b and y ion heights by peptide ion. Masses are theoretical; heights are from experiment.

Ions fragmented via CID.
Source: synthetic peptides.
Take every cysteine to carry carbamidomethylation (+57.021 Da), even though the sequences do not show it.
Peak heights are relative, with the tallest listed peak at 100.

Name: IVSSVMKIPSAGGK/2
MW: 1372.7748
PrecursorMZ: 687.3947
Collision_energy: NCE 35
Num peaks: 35
213.160 5 b2
261.156 5 y3
300.192 4 b3
315.184 1 y7++
332.193 3 y4
373.217 2 b7++
387.224 6 b4
419.225 3 y5
429.760 2 b8++
444.752 4 y9++
478.286 2 b9++
486.292 8 b5
494.286 5 y10++
516.278 68 y6
521.802 2 b10++
537.802 12 y11++
557.320 3 b11++
581.318 100 y12++
585.831 3 b12++
614.342 5 b13++
617.333 7 b6
629.362 43 y7
630.853 27 y13++
745.428 8 b7
757.457 31 y8
858.512 37 b8
888.497 69 y9
955.565 2 b9
987.566 12 y10
1042.597 2 b10
1074.598 7 y11
1113.634 4 b11
1161.630 27 y12
1170.655 3 b12
1227.677 6 b13

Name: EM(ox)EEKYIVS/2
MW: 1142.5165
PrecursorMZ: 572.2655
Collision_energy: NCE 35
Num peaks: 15
205.118 23 y2
277.085 10 b2
369.705 4 y6++
413.668 3 b6++
470.210 23 b7++
481.266 4 y4
507.744 8 y8++
519.744 100 b8++
535.170 11 b4
609.361 4 y5
663.265 1 b5
826.329 3 b6
867.446 7 y7
939.413 44 b7
1038.481 4 b8

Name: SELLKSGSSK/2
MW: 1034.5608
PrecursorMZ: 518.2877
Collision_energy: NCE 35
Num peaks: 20
217.082 48 b2
234.145 3 y2
297.166 2 y6++
321.177 3 y3
330.166 62 b3
353.708 3 y7++
378.198 8 y4
401.719 7 b8++
410.250 100 y8++
443.250 15 b4
465.230 65 y5
474.772 7 y9++
571.345 1 b5
593.325 81 y6
658.377 5 b6
706.409 73 y7
715.398 2 b7
802.430 6 b8
819.493 51 y8
889.463 6 b9

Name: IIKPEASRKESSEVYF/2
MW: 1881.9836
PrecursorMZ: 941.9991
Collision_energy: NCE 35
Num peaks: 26
329.150 2 y2
355.270 2 b3
581.366 2 b5
652.403 3 b6
663.872 1 b12++
728.394 15 b13++
739.435 2 b7
764.868 29 y13++
777.928 67 b14++
828.915 56 y14++
859.460 100 b15++
885.457 5 y15++
895.536 6 b8
988.462 4 y8
1023.631 9 b9
1144.563 2 y9
1152.674 13 b10
1231.595 4 y10
1239.706 3 b11
1302.632 8 y11
1326.738 1 b12
1431.675 2 y12
1455.780 4 b13
1528.728 63 y13
1554.849 3 b14
1656.823 3 y14

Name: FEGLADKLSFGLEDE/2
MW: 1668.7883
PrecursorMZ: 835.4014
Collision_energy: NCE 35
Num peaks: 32
263.087 9 y2
277.118 10 b2
334.140 13 b3
392.130 14 y3
447.224 12 b4
505.214 10 y4
518.261 8 b5
519.261 3 y9++
562.235 32 y5
583.298 5 b11++
612.293 3 y11++
633.288 13 b6
639.840 22 b12++
668.835 2 y12++
697.346 29 y13++
704.361 35 b13++
709.304 59 y6
761.383 100 b7
796.336 48 y7
874.467 54 b8
909.420 16 y8
961.499 73 b9
1037.515 18 y9
1108.567 67 b10
1152.542 37 y10
1165.589 19 b11
1223.579 49 y11
1278.673 64 b12
1336.663 3 y12
1393.685 19 y13
1407.715 19 b13
1522.742 11 b14